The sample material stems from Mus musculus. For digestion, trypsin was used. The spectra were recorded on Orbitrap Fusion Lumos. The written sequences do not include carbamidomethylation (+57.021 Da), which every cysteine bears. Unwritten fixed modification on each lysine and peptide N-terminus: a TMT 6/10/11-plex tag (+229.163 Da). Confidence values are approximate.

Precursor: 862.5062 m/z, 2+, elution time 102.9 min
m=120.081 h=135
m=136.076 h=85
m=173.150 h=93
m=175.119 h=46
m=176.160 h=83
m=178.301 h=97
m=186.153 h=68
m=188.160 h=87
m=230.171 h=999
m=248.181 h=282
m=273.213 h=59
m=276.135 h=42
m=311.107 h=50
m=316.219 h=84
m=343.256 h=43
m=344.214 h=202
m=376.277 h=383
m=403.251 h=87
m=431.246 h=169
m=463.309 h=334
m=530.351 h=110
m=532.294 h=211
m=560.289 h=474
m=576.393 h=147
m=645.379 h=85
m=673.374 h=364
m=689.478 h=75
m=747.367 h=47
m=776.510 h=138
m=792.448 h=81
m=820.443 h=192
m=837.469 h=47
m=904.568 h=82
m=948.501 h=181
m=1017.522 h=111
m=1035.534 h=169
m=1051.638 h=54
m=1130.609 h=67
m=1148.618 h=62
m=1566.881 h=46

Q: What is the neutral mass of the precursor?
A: It comes to 1722.998 Da, via (m/z − 1.00728) × 2.

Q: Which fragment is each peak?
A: imm F 120.08 | cleaved tag 230.17 | internal FQ 276.14 | a1 316.22 | b1 344.21 | y1 376.28 | a2 403.25 | b2 431.25 | y2 463.31 | a3 532.29 | b3 560.29 | y3 576.39 | a4 645.38 | b4 673.37 | y4 689.48 | y5 776.51 | a5 792.45 | b5 820.44 | y6 904.57 | b6 948.50 | b7-H2O 1017.52 | b7 1035.53 | y7 1051.64 | b8-H2O 1130.61 | b8 1148.62

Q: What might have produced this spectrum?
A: NSELFQSLISK (confidence 0.99)